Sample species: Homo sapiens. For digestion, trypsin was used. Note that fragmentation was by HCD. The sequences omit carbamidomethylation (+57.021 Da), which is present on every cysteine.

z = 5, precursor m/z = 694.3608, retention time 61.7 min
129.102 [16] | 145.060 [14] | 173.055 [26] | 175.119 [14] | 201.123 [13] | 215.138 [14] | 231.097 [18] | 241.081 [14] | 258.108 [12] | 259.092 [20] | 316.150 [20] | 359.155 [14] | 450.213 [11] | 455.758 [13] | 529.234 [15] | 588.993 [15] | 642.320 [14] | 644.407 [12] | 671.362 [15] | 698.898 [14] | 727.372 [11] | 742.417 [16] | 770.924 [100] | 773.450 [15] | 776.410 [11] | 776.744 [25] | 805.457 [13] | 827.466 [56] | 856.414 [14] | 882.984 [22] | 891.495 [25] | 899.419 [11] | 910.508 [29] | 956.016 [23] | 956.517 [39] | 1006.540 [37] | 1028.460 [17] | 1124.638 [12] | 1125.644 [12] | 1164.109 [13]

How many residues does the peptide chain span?
30 residues in total.

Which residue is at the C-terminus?
Arginine (R)

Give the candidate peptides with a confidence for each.
* (+43.01)-ENKNLQEEISDLTEQLGSSGKTIHELEKVR | 0.99

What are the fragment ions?
  175.119 y1+
  644.407 y5+
  773.450 y6+
  910.508 y7+
  455.758 y7++
  1124.638 y9+
  698.898 y12++
  742.417 y13++
  770.924 y14++
  827.466 y15++
  891.495 y16++
  956.016 y17++
  1006.540 y18++
  671.362 y18+++
  1164.109 y21++
  776.410 y21+++
  173.055 b1+
  529.234 b4+
  642.320 b5+
  899.419 b7+
  450.213 b7++
  1028.460 b8+
  882.984 y16-NH3++
  145.060 a1+
  201.123 internal IS
  215.138 internal LT
  231.097 internal TE
  241.081 internal EE-H2O
  258.108 internal QE
  259.092 internal EE
  316.150 internal ISD
  359.155 internal TEQ
  776.744 y21+++ isotope
  956.517 y17++ isotope
  1125.644 y9+ isotope

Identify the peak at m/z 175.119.
Identity of m/z 175.119: y1+ - the last residue (R), charge 1+.

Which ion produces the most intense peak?
m/z 770.924 corresponds to y14++, i.e. the last 14 residues (GSSGKTIHELEKVR), charge 2+.

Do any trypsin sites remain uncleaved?
Cleavage did not occur after K3, K21 and K28; the total is 3.